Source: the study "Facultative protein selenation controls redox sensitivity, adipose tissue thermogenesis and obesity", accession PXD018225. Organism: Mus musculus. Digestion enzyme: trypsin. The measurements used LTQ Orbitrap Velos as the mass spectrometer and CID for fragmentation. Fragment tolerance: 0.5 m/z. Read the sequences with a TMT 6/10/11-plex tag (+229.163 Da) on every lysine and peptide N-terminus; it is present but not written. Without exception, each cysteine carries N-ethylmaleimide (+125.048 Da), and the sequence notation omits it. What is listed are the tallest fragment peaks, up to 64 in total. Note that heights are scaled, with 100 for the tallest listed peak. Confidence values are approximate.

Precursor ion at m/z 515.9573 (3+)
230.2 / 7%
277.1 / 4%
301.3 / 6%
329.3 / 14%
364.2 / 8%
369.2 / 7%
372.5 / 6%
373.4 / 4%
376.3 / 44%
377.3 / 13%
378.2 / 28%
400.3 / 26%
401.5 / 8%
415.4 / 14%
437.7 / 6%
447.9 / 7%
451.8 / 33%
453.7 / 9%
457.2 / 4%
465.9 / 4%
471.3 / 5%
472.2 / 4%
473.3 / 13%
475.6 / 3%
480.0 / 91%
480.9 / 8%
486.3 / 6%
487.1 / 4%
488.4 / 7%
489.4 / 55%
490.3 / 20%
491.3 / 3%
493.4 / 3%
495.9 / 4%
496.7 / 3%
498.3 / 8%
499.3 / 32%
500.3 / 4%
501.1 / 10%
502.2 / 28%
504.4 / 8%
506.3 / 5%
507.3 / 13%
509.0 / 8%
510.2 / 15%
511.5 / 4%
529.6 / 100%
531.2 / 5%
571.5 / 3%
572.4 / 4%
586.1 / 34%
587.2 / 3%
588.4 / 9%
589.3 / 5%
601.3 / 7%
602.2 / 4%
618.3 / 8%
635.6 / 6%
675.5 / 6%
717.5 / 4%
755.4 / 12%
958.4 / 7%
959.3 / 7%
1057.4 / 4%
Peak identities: {"376.3": "y1", "489.4": "y2", "588.4": "y3", "717.5": "y4", "473.3": "y5(2+)", "601.3": "b3", "415.4": "b4(2+)", "958.4": "b5", "480.0": "b5(2+)", "1057.4": "b6", "529.6": "b6(2+)", "586.1": "b7(2+)", "571.5": "y3-NH3", "510.2": "parent-H2O(3+)", "377.3": "y1+i", "490.3": "y2+i"}
Top candidate: HSFCEVLK, probability 0.99
Molecular formula: C65[13C]8H114N14[15N]2O18S
Matched intensity: 51%
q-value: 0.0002
Protein: NADH-ubiquinone oxidoreductase 75 kDa subunit, mitochondrial (Ndufs1, Q91VD9)
Position in protein: 460-467
Species: Mus musculus
Precursor neutral mass: 1544.850 Da